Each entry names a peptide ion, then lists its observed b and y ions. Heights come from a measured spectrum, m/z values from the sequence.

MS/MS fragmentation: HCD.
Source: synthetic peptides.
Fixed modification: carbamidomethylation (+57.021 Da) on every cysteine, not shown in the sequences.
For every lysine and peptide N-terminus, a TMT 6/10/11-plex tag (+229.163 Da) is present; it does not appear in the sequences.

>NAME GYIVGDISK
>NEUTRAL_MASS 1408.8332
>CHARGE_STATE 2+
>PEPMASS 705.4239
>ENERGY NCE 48
287.192 , 74 <b1>; 376.276 , 19 <y1>; 450.255 , 100 <b2>; 463.308 , 20 <y2>; 563.339 , 38 <b3>
576.392 , 14 <y3>; 662.407 , 9 <b4>; 691.419 , 3 <y4>; 719.429 , 4 <b5>; 748.440 , 8 <y5>
834.456 , 20 <b6>; 847.509 , 4 <y6>

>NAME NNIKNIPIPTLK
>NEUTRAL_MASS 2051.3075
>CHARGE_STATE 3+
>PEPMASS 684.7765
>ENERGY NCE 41
344.213 , 6 <b1>; 376.276 , 32 <y1>; 458.256 , 10 <b2>; 464.803 , 17 <b4++>; 489.360 , 18 <y2>
521.824 , 100 <b5++>; 571.340 , 8 <b3>; 578.366 , 49 <b6++>; 590.407 , 11 <y3>; 626.893 , 6 <b7++>
683.435 , 7 <b8++>; 687.460 , 71 <y4>; 741.495 , 1 <y9++>; 800.544 , 4 <y5>; 897.597 , 13 <y6>
928.598 , 2 <b4>; 1042.641 , 6 <b5>; 1155.725 , 3 <b6>

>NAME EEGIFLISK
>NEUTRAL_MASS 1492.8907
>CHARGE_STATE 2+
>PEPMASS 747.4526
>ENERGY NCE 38
359.213 , 60 <b1>; 376.276 , 59 <y1>; 463.308 , 100 <y2>; 488.255 , 52 <b2>; 545.277 , 68 <b3>
576.392 , 61 <y3>; 658.361 , 79 <b4>; 689.476 , 42 <y4>; 805.429 , 89 <b5>; 836.544 , 56 <y5>
918.513 , 83 <b6>; 949.628 , 11 <y6>; 1006.650 , 25 <y7>; 1031.597 , 42 <b7>; 1118.630 , 13 <b8>
1135.692 , 23 <y8>

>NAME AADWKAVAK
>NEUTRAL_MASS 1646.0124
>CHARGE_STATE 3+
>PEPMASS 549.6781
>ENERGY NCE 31
301.207 , 4 <b1>; 372.244 , 3 <b2>; 376.276 , 4 <y1>; 447.313 , 9 <y2>; 487.271 , 48 <b3>
487.842 , 4 <y5++>; 515.808 , 10 <b5++>; 546.381 , 8 <y3>; 551.326 , 16 <b6++>; 580.881 , 100 <y6++>
600.861 , 12 <b7++>; 617.418 , 11 <y4>; 636.379 , 7 <b8++>; 638.395 , 5 <y7++>; 673.351 , 2 <b4>
673.913 , 13 <y8++>

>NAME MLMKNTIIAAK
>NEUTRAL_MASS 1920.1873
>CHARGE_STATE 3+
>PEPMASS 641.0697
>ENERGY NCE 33
361.211 , 17 <b1>; 376.276 , 17 <y1>; 447.313 , 24 <y2>; 474.295 , 10 <b2>; 481.800 , 15 <b4++>
518.350 , 52 <y3>; 538.822 , 17 <b5++>; 589.346 , 71 <b6++>; 605.335 , 6 <b3>; 631.434 , 68 <y4>
645.888 , 100 <b7++>; 658.937 , 11 <y8++>; 702.430 , 50 <b8++>; 724.457 , 16 <y9++>; 737.948 , 26 <b9++>
744.518 , 15 <y5>; 773.467 , 11 <b10++>; 780.999 , 20 <y10++>; 845.566 , 7 <y6>; 959.609 , 6 <y7>
1290.768 , 2 <b7>; 1403.852 , 2 <b8>

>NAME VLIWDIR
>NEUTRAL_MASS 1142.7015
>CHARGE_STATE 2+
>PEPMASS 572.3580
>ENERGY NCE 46
175.119 , 55 <y1>; 288.203 , 100 <y2>; 329.239 , 37 <b1>; 403.230 , 1 <y3>; 442.323 , 39 <b2>
555.407 , 16 <b3>; 589.309 , 1 <y4>; 741.486 , 1 <b4>; 815.477 , 2 <y6>; 856.513 , 8 <b5>

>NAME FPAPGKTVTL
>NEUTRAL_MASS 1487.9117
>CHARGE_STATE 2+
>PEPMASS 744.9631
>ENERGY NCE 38
233.150 , 2 <y2>; 377.239 , 100 <b1>; 472.803 , 16 <y7++>; 474.291 , 8 <b2>; 508.321 , 2 <y8++>
528.834 , 8 <b6++>; 545.328 , 24 <b3>; 556.847 , 7 <y9++>; 579.358 , 18 <b7++>; 628.892 , 18 <b8++>
679.416 , 10 <b9++>; 790.524 , 4 <y5>; 847.545 , 4 <y6>; 944.598 , 60 <y7>; 1015.635 , 9 <y8>
1112.688 , 53 <y9>

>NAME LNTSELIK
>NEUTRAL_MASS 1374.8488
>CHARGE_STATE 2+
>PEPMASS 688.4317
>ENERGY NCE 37
343.254 , 56 <b1>; 376.276 , 100 <y1>; 457.297 , 38 <b2>; 489.360 , 43 <y2>; 558.345 , 24 <b3>
602.444 , 40 <y3>; 645.377 , 19 <b4>; 731.486 , 18 <y4>; 774.419 , 86 <b5>; 818.518 , 33 <y5>
887.504 , 79 <b6>; 919.566 , 24 <y6>; 1000.588 , 46 <b7>; 1033.609 , 46 <y7>

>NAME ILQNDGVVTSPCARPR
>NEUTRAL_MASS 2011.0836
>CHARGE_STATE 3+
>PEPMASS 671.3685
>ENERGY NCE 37
175.119 , 15 <y1>; 250.159 , 2 <y4++>; 272.172 , 21 <y2>; 343.254 , 37 <b1>; 378.700 , 23 <y6++>
422.216 , 13 <y7++>; 428.273 , 2 <y3>; 456.338 , 44 <b2>; 472.740 , 16 <y8++>; 499.310 , 3 <y4>
522.274 , 16 <y9++>; 571.809 , 2 <y10++>; 584.397 , 38 <b3>; 600.319 , 77 <y11++>; 657.833 , 2 <y12++>
659.341 , 6 <y5>; 698.440 , 11 <b4>; 714.854 , 4 <y13++>; 756.393 , 27 <y6>; 778.884 , 6 <y14++>
813.467 , 45 <b5>; 835.426 , 21 <y15++>; 843.425 , 15 <y7>; 870.488 , 100 <b6>; 870.967 , 4 <b14++>
944.473 , 28 <y8>; 969.557 , 51 <b7>; 1043.542 , 16 <y9>; 1068.625 , 8 <b8>; 1169.673 , 3 <b9>
1199.631 , 4 <y11>

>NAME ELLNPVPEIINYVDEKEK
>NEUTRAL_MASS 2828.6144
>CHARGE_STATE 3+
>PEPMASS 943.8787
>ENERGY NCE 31
359.213 , 21 <b1>; 376.276 , 14 <y1>; 431.792 , 12 <y3++>; 472.297 , 28 <b2>; 496.313 , 54 <y4++>
505.318 , 8 <y2>; 553.827 , 8 <y5++>; 585.381 , 42 <b3>; 603.361 , 6 <y6++>; 684.892 , 9 <y7++>
699.424 , 98 <b4>; 741.914 , 13 <y8++>; 796.477 , 8 <b5>; 798.456 , 11 <y9++>; 854.998 , 11 <y10++>
862.576 , 6 <y3>; 895.545 , 78 <b6>; 919.519 , 2 <y11++>; 968.046 , 100 <y12++>; 991.619 , 10 <y4>
1017.580 , 6 <y13++>; 1066.106 , 78 <y14++>; 1106.646 , 22 <y5>; 1121.640 , 10 <b8>; 1123.128 , 37 <y15++>
1163.159 , 7 <b16++>; 1179.670 , 13 <y16++>; 1205.714 , 17 <y6>; 1227.680 , 11 <b17++>; 1234.724 , 8 <b9>
1236.212 , 10 <y17++>; 1347.808 , 6 <b10>; 1368.777 , 8 <y7>; 1461.851 , 2 <b11>; 1482.820 , 14 <y8>
1595.905 , 7 <y9>; 1708.989 , 1 <y10>; 1723.983 , 1 <b13>; 1839.010 , 6 <b14>; 1935.084 , 10 <y12>

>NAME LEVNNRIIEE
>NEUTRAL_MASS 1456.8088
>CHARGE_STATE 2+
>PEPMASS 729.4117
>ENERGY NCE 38
148.060 , 3 <y1>; 277.103 , 10 <y2>; 343.254 , 56 <b1>; 390.187 , 5 <y3>; 472.297 , 81 <b2>
478.280 , 100 <b6++>; 534.822 , 25 <b7++>; 571.365 , 42 <b3>; 591.364 , 33 <b8++>; 655.885 , 78 <b9++>
659.372 , 9 <y5>; 685.408 , 37 <b4>; 773.415 , 11 <y6>; 799.451 , 15 <b5>; 887.458 , 15 <y7>
986.527 , 43 <y8>; 1115.569 , 46 <y9>; 1181.720 , 4 <b8>

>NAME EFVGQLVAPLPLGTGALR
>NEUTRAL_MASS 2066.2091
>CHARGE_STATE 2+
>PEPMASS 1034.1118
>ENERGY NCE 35
175.119 , 28 <y1>; 288.203 , 3 <y2>; 359.213 , 71 <b1>; 416.262 , 7 <y4>; 506.281 , 87 <b2>
517.309 , 4 <y5>; 574.331 , 14 <y6>; 605.350 , 64 <b3>; 662.371 , 30 <b4>; 687.415 , 2 <y7>
784.468 , 37 <y8>; 790.430 , 88 <b5>; 897.552 , 5 <y9>; 903.514 , 84 <b6>; 994.604 , 100 <y10>
1002.582 , 83 <b7>; 1065.641 , 95 <y11>; 1073.619 , 69 <b8>; 1164.710 , 69 <y12>; 1170.672 , 3 <b9>
1277.794 , 46 <y13>; 1283.756 , 18 <b10>; 1405.853 , 16 <y14>; 1462.874 , 88 <y15>; 1493.893 , 2 <b12>
1550.914 , 1 <b13>; 1561.942 , 32 <y16>; 1709.011 , 31 <y17>; 1780.021 , 1 <b16>; 1893.105 , 6 <b17>